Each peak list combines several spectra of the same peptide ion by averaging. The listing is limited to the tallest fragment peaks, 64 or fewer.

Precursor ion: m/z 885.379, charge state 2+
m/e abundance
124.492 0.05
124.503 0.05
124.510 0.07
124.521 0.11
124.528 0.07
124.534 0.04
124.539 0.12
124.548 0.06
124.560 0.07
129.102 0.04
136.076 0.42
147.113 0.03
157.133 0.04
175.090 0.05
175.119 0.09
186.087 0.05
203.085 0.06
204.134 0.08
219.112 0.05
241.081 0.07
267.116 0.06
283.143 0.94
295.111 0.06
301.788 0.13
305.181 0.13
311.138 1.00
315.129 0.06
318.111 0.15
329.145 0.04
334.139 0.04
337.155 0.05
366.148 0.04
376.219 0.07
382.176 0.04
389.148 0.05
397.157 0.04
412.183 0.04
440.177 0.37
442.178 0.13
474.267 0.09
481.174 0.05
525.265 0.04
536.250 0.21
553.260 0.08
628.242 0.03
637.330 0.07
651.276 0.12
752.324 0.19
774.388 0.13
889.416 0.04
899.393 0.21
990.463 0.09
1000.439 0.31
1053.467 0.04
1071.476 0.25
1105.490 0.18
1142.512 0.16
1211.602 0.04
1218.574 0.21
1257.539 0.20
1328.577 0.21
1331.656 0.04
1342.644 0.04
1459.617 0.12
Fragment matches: 129.102 y1-H2O | 136.076 imm(Y) | 147.113 y1 | 175.090 internal MA-CO | 203.085 internal MA | 204.134 y2 | 267.116 internal YM-CO | 283.143 a2 | 295.111 internal YM | 305.181 y3 | 311.138 b2 | 318.111 internal MAD | 329.145 internal ADAA | 366.148 internal YMA | 376.219 y4 | 389.148 internal MADA | 442.178 b3 | 481.174 internal YMAD | 536.250 y5 | 628.242 b5 | 651.276 y6 | 752.324 y7 | 899.393 y8 | 1000.439 y9 | 1053.467 y10-H2O | 1071.476 y10 | 1142.512 y11 | 1257.539 y12 | 1328.577 y13 | 1459.617 y14
Candidates, best first:
1. FYMADAATFTDC[Carbamidomethyl]ATGK, 99%
Modifications: carbamidomethylation on C12
Calculated monoisotopic mass: 1768.7437 Da
Taxon: Escherichia coli
Stretches of unproven order: F1-Y2

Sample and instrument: Material from Escherichia coli was analysed. Fragmentation = HCD.